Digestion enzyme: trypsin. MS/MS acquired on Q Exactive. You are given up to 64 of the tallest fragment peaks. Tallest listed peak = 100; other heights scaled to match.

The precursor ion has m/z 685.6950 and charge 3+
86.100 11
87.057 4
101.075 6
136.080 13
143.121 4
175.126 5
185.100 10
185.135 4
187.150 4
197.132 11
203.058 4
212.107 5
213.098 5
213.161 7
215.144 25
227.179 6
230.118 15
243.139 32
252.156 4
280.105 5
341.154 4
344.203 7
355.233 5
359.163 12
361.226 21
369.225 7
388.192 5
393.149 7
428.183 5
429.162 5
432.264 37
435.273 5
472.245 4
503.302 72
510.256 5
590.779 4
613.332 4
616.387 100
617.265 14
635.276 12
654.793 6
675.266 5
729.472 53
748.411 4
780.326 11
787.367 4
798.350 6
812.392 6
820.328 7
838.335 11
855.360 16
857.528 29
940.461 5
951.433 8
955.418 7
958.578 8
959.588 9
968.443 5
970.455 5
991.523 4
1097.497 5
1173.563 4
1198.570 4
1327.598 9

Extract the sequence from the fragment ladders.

The precursor's neutral mass is 2054.063 Da, given m/z 685.6950 and charge 3+.

y ladder (C-terminus first), start = water + proton (19.018):
y1 175.126: +156.108 = R
y3 361.226: +186.100 = perhaps S + V (order unknown)
y4 432.264: +71.038 = A
y5 503.302: +71.038 = A
y6 616.387: +113.085 = L/I
y7 729.472: +113.085 = L/I
y8 857.528: +128.056 = Q
y9 958.578: +101.050 = T
Subtracting the last y ion from MH+: 1096.49 = residues not identified by this step

We read the b series from the N-terminus, starting from a proton (1.007):
b2 243.139: +242.132 = perhaps E + L/I, or K + N (order unknown)
b ion 635.276: +392.137 = residues not identified by this step
b ion 798.350: +163.074 = Y
b ion 855.360: +57.010 = G
b ion 968.443: +113.083 = L/I
b ion 1097.497: +129.054 = E

These singly charged ions give only part of the sequence: [gap 242.132][gap 392.137]YGLETQLLAA[gap 186.100]R. Any L could be I.

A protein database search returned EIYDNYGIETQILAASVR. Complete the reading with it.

- EI: calculated 242.127, observed 242.132
- YDN: calculated 392.133, observed 392.137
- SV: calculated 186.100, observed 186.100
The whole peptide comes to 2054.032 Da, against 2054.063 measured.

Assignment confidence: confident
Peak labels: y6 at 616.39 | y5 at 503.30 | y7 at 729.47 | y4 at 432.26 | b2 at 243.14 | y8 at 857.53 | a2 at 215.14 | y3 at 361.23 | b7 at 855.36 | int(TQ) at 230.12 | b5-H2O at 617.27 | immonium Y at 136.08 | b5 at 635.28 | int(ETQ) at 359.16 | immonium L/I at 86.10 | b7-NH3 at 838.34 | b6-H2O at 780.33 | b8-NH3 at 951.43 | y9 at 958.58 | int(YDN) at 393.15 | y3-NH3 at 344.20 | immonium Q at 101.08 | b6 at 798.35 | int(IL) at 227.18 | b3-H2O at 388.19 | y1 at 175.13 | b9 at 1097.50 | b8 at 968.44 | int(TQ-H2O) at 212.11 | a8 at 940.46 | int(IETQ) at 472.25 | immonium N at 87.06 | b10 at 1198.57 | int(ETQ-H2O) at 341.15 | int(LA) at 185.14 | y5(2+) at 252.16